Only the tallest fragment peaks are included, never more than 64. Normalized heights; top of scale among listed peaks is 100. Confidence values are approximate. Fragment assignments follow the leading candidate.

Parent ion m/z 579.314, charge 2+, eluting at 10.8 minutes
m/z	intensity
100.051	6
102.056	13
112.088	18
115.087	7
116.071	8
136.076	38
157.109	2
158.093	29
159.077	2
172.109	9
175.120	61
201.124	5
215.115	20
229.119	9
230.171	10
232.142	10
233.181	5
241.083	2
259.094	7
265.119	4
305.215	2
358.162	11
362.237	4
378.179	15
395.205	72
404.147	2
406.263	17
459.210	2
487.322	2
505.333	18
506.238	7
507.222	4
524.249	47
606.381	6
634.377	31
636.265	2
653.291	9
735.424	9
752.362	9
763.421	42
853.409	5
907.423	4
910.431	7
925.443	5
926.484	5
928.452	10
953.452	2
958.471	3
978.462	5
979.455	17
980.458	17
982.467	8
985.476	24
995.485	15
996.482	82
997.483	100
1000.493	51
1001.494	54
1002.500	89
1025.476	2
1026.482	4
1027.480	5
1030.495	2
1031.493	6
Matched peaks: {"102.056": "Imm-E", "112.088": "Imm-R-NH3", "136.076": "Imm-Y", "157.109": "y(1)-H2O", "158.093": "y(1)-NH3", "175.120": "y(1)", "201.124": "internal-VE-CO", "215.115": "y(2)-NH3", "229.119": "internal-VE", "232.142": "y(2)", "241.083": "internal-EE-H2O", "259.094": "internal-EE", "305.215": "whole tag", "358.162": "internal-VEE", "378.179": "y(3)-NH3", "395.205": "y(3)", "406.263": "b(1)", "487.322": "b(2)-H2O", "505.333": "b(2)", "506.238": "y(4)-H2O", "507.222": "y(4)-NH3", "524.249": "y(4)", "606.381": "a(3)", "634.377": "b(3)", "636.265": "y(5)-NH3", "653.291": "y(5)", "735.424": "a(4)", "752.362": "y(6)", "763.421": "b(4)", "926.484": "b(5)"}
Best candidate: [TMTpro]-TVEEYGR (prob. 99%)
Modified residues: a TMTpro tag on the N-terminus | Monoisotopic mass: 1156.6049 Da | Intensity explained: 48% | Bonds covered: 6 of 6 | Measured neutral mass: 1156.613 Da

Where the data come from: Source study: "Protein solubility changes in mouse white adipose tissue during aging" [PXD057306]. Origin (species): Mus musculus. Tissue fractions run on short SDS gels, in-gel trypsin digestion, 18-plex TMT labeling, pooling, basic pH reverse phase fractionation; nano C18 90 min gradient, Q Exactive HF data-dependent HCD MS/MS. The sample: run type: fraction series; material: white adipose tissue; fraction: basic pH reverse phase fraction 12. The peptides come from proteins digested with trypsin. Spectra were recorded on Q Exactive HF using HCD fragmentation.